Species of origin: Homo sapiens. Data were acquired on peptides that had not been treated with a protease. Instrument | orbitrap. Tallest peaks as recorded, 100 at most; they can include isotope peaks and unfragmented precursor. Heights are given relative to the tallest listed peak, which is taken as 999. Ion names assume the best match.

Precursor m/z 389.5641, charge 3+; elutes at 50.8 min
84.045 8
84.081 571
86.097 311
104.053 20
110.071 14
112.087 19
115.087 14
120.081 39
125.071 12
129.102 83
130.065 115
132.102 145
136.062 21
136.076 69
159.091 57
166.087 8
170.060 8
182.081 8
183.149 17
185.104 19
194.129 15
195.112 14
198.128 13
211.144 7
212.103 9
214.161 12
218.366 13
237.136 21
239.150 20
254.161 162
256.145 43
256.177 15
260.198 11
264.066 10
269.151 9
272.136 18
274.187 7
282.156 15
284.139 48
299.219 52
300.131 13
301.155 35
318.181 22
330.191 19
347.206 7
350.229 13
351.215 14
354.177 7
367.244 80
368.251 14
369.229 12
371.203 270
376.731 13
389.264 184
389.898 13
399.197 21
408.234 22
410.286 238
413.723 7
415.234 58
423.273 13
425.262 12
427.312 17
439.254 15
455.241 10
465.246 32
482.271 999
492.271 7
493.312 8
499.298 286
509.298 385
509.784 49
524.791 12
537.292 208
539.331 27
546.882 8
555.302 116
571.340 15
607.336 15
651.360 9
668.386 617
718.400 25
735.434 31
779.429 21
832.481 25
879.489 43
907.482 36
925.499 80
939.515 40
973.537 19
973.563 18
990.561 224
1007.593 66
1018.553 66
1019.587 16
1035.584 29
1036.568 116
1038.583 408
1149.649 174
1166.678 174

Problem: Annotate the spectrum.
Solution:
132.102 y1
318.181 y2
415.234 y3
571.340 y4
668.386 y5
939.515 y7
1038.583 y8
499.298 b4
376.731 b6^2
425.262 b7^2
1035.584 b8
651.360 y5-NH3
211.144 b2-NH3
367.244 b3-NH3
482.271 b4-NH3
735.434 b6-NH3
832.481 b7-NH3
1018.553 b8-NH3
509.784 b8-NH3^2
1007.593 a8
1166.678 parent
254.161 PR internal
256.145 PW-CO internal
256.177 VR internal
272.136 RD internal
284.139 PW internal
351.215 PRP internal
371.203 VRD internal
537.292 PRPW internal
84.081 immonium K-NH3
86.097 immonium L/I
112.087 immonium R-NH3
159.091 immonium W

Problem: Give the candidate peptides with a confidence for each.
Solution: KVRDPRPWL
Confidence: almost certain
Not ruled out: none

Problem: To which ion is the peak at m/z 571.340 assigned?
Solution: It is y4 at m/z 571.340: the last 4 residues (RPWL), charge 1+.

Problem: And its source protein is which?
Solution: Zinc transporter ZIP4 (SLC39A4, Q6P5W5), residues 611 to 619.

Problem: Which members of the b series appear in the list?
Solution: b4, b6, b7 and b8.

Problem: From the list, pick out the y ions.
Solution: y1, y2, y3, y4, y5, y7 and y8.